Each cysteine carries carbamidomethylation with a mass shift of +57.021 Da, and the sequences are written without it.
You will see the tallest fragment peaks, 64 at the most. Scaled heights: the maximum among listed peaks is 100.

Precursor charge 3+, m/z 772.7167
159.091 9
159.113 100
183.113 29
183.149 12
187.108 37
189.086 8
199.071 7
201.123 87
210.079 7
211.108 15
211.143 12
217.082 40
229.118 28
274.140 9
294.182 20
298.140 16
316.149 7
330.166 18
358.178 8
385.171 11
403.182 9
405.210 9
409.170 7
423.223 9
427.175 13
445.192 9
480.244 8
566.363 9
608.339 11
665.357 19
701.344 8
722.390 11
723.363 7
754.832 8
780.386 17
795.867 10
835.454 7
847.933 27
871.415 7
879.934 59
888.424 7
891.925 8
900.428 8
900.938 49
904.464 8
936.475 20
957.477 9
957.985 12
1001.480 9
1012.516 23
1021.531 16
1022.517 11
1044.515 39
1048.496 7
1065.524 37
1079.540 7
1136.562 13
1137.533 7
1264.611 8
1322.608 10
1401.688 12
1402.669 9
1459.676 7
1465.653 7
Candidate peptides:
1) [Acetyl]-SVSELPIM[Oxidation]HQDWLNGKEFK, 0.75
Peak labels:
mz,ion
294.182,y2
423.223,y3
608.339,y5
722.390,y6
835.454,y7
1021.531,y8
1136.562,y9
1401.688,y11
701.344,y11^2+
879.934,y14^2+
936.475,y15^2+
1044.515,y17^2+
229.118,b2
316.149,b3
445.192,b4
405.210,y3-H2O
847.933,y14-CH4SO^2+
871.415,y14-NH3^2+
1012.516,y17-CH4SO^2+
211.108,b2-H2O
298.140,b3-H2O
427.175,b4-H2O
201.123,a2
330.166,int SEL
358.178,int PIM[Oxidation]
159.091,immonium W

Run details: Species: Mus musculus. Proteins were digested with trypsin. The mass spectrometer used was Q Exactive HF, with HCD as the fragmentation method.